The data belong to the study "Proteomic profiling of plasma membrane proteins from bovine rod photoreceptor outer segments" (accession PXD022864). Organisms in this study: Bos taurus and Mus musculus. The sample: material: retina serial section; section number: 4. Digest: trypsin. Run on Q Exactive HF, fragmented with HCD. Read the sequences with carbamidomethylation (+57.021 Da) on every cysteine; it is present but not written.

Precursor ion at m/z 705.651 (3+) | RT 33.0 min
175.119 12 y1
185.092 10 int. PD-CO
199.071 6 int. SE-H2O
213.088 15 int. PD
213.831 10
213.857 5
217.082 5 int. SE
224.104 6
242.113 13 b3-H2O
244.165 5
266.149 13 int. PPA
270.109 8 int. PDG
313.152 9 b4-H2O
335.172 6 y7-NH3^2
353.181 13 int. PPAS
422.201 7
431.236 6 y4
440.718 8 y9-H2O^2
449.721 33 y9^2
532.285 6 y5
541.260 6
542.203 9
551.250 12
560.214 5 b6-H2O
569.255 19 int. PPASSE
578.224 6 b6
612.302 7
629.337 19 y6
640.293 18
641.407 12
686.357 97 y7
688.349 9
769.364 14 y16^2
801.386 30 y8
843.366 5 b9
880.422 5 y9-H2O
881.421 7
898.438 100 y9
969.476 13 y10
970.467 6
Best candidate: ASTASCPPASSEAPDGPTNAAR
Match probability: 0.90
PTMs: only the fixed ones; Molecular formula: C84H135N27O35S; Matched intensity: 80%; Cleavages seen: 10 of 21; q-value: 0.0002; Residues whose order the peaks leave open: A1-C6, P7-A9, S10-E12, N19-A21